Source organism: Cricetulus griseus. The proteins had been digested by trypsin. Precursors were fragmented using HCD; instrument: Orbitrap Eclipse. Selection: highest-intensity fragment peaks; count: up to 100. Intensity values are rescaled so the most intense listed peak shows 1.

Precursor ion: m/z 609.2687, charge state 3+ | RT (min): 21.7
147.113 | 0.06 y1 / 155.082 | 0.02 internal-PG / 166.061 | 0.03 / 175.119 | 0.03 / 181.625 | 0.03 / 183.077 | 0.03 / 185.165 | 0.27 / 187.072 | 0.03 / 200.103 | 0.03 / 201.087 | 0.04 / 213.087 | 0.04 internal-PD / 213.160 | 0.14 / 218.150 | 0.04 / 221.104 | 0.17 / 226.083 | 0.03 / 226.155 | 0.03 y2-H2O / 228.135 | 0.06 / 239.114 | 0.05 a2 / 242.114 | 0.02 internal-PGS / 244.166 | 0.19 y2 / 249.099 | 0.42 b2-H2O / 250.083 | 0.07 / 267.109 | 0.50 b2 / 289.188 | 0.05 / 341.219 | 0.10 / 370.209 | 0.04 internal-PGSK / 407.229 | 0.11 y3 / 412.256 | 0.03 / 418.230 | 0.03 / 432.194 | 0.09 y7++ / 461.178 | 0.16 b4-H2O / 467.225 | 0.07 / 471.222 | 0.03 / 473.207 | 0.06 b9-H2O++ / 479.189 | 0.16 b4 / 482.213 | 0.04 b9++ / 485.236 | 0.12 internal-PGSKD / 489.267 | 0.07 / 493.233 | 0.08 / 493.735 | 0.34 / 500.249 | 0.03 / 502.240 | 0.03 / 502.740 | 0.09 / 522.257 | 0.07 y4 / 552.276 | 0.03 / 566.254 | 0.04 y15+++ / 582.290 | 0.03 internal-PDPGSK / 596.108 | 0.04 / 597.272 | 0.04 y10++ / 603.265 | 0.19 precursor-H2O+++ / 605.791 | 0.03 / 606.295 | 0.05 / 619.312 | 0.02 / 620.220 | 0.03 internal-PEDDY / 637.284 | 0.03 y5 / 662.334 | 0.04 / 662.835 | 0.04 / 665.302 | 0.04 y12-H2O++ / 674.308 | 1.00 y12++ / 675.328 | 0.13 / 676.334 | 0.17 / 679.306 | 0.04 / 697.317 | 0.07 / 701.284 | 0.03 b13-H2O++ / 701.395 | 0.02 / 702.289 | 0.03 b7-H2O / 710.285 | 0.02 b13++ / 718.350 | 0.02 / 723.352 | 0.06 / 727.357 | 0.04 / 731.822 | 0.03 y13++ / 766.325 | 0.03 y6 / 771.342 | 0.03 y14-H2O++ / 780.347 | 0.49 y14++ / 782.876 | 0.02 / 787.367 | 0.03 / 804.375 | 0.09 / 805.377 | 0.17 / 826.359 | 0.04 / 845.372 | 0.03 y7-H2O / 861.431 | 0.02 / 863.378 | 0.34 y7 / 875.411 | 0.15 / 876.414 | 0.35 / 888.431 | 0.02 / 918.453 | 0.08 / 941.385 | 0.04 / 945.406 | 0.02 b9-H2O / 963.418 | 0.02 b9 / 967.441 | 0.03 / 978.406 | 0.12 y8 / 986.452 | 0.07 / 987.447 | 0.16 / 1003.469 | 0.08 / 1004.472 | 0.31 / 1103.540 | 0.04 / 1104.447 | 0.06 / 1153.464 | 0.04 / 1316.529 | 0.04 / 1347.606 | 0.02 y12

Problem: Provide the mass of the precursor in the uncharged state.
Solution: 1824.784 Da = 3 × (m/z − 1.00728).

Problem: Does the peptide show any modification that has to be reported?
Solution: No modifications to list.

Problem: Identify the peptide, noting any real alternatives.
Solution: EHPDPGSKDPEDDYPK, 99%
Probable co-eluting peptide: IVQAEGEAEAAK [z=2] - b2 213.160, y2 218.150, y3 289.188, b3 341.219, b4 412.256, y4 418.230, y5 489.267, y7 675.328, y8 804.375, y9 875.411, y10 1003.469